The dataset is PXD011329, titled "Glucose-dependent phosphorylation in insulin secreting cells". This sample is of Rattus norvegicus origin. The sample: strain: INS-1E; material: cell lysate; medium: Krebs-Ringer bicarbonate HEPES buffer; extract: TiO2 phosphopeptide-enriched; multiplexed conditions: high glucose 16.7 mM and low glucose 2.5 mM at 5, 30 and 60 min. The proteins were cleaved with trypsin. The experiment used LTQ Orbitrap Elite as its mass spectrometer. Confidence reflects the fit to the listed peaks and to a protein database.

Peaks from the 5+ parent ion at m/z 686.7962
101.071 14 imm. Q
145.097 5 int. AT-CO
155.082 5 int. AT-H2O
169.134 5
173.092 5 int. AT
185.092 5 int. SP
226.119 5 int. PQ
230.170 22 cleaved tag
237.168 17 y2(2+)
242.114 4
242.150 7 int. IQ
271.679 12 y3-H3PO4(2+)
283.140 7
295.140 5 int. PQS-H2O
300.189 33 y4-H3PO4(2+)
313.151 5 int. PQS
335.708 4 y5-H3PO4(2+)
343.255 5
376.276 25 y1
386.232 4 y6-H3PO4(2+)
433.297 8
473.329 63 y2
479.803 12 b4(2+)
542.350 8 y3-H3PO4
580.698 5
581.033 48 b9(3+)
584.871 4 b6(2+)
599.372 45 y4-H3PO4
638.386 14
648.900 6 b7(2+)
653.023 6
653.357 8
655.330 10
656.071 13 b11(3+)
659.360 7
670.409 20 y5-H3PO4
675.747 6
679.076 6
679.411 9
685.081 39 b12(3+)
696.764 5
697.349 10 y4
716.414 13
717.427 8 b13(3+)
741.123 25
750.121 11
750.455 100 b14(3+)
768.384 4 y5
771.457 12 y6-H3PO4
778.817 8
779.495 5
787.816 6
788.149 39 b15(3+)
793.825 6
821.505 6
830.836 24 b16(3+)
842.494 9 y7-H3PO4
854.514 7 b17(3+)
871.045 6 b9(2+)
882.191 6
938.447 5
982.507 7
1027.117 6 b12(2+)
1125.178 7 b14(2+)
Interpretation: (+229.16)-ELEK(+229.16)PIQSK(+229.16)PQSPVIQATAGS(+79.97)PK(+229.16) (confidence 0.99)
Formula: C139[13C]16H262N33[15N]4O46P
Explained intensity: 77%
Backbone bonds with an ion: 15 of 22
Protein: Brefeldin A-inhibited guanine nucleotide-exchange protein 2 (Arfgef2, Q7TSU1)
Organism: Rattus norvegicus
Precursor neutral mass: 3428.945 Da
Residues the ladder does not order: E1-K4, P5-I6, S8-K9, P10-Q11, G20-S21